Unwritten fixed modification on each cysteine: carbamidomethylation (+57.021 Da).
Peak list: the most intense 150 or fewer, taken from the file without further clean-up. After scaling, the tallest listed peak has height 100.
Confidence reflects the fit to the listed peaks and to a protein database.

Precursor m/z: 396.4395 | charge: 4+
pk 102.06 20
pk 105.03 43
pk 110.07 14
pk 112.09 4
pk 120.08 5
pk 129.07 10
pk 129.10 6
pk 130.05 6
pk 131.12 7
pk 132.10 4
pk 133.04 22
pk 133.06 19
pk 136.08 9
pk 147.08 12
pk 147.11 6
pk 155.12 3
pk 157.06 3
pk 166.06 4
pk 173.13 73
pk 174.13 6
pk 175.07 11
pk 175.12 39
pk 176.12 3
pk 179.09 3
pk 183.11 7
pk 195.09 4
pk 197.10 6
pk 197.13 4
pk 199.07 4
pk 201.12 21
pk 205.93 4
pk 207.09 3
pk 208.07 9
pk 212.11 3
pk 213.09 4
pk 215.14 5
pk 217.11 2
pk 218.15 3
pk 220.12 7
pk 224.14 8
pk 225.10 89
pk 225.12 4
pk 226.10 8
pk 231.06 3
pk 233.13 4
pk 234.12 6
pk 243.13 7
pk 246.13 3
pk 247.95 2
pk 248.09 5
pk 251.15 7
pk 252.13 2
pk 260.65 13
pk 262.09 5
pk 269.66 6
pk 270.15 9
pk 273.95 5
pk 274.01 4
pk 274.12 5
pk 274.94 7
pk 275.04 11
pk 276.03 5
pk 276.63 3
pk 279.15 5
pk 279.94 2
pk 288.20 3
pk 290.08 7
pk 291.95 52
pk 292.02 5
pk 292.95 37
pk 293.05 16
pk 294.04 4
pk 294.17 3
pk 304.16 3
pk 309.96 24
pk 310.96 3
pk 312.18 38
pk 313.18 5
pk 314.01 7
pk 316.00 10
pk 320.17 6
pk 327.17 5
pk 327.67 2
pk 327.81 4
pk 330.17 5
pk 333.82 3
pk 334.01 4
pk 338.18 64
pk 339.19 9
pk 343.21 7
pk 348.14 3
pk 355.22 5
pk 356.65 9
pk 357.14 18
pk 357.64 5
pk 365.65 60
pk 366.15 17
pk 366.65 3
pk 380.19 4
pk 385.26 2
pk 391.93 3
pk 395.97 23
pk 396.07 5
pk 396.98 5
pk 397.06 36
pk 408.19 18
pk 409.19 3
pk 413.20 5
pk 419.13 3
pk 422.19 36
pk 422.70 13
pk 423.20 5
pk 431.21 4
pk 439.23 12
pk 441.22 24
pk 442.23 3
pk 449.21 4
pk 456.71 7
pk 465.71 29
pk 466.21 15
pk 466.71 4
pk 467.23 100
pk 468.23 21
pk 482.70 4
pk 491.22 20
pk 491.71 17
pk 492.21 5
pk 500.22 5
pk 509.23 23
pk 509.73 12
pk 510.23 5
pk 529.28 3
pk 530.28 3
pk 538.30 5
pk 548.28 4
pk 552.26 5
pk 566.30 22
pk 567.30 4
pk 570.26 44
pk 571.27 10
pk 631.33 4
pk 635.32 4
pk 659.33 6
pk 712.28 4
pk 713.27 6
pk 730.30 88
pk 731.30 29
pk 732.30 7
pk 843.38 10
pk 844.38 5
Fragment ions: 175.12 = y1, 312.18 = y2, 441.22 = y3, 570.26 = y4, 730.30 = y5, 365.65 = y5++, 843.38 = y6, 422.19 = y6++, 465.71 = y7++, 509.23 = y8++, 225.10 = b2, 338.18 = b3, 467.23 = b4, 234.12 = b4++, 566.30 = b5, 327.17 = b6++, 294.17 = y2-H2O, 212.11 = y3-H2O++, 552.26 = y4-H2O, 276.63 = y4-H2O++, 712.28 = y5-H2O, 713.27 = y5-NH3, 356.65 = y5-H2O++, 357.14 = y5-NH3++, 456.71 = y7-H2O++, 500.22 = y8-H2O++, 207.09 = b2-H2O, 320.17 = b3-H2O, 449.21 = b4-H2O, 548.28 = b5-H2O, 635.32 = b6-H2O, 197.10 = a2, 439.23 = a4, 538.30 = a5, 391.93 = prec-H2O++++, 147.08 = SS-CO internal, 157.06 = SS-H2O internal, 173.13 = SL-CO internal, 175.07 = SS internal, 183.11 = SL-H2O internal, 201.12 = SL internal, 215.14 = LE-CO internal, 243.13 = LE internal, 246.13 = LC-CO internal, 251.15 = HL internal, 262.09 = CE-CO internal, 274.12 = LC internal, 290.08 = CE internal, 380.19 = HLE internal, 419.13 = CEE internal, 102.06 = immonium E, 110.07 = immonium H, 112.09 = immonium R-NH3, 133.04 = immonium C(cam), 174.13 = SL-CO internal iso1, 176.12 = y1 iso1, 226.10 = b2 iso1, 313.18 = y2 iso1, 327.67 = b6++ iso1, 339.19 = b3 iso1, 357.64 = y5-NH3++ iso1, 366.15 = y5++ iso1, 366.65 = y5++ iso2, 422.70 = y6++ iso1, 442.23 = y3 iso1, 466.21 = y7++ iso1, 466.71 = y7++ iso2, 468.23 = b4 iso1, 509.73 = y8++ iso1, 510.23 = y8++ iso2, 567.30 = b5 iso1, 571.27 = y4 iso1, 731.30 = y5 iso1, 732.30 = y5 iso2, 844.38 = y6 iso1
Suggested sequence: SHLEVSSLCEEHR [confident, 99%]
Mass error: +5.3 ppm
Explained intensity: 66%
Bonds covered: 11 of 12
From protein: Mucin-2 (MUC2, Q02817)
Taxon: Homo sapiens
Residues the ladder does not order: S1-H2

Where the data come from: Derived from Homo sapiens. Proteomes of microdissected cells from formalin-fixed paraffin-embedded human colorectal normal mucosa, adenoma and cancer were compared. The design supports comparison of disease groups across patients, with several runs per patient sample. Recorded for this sample: material: colorectal tissue, microdissected cells (FFPE); clinical group: adenoma. Frag. method: HCD.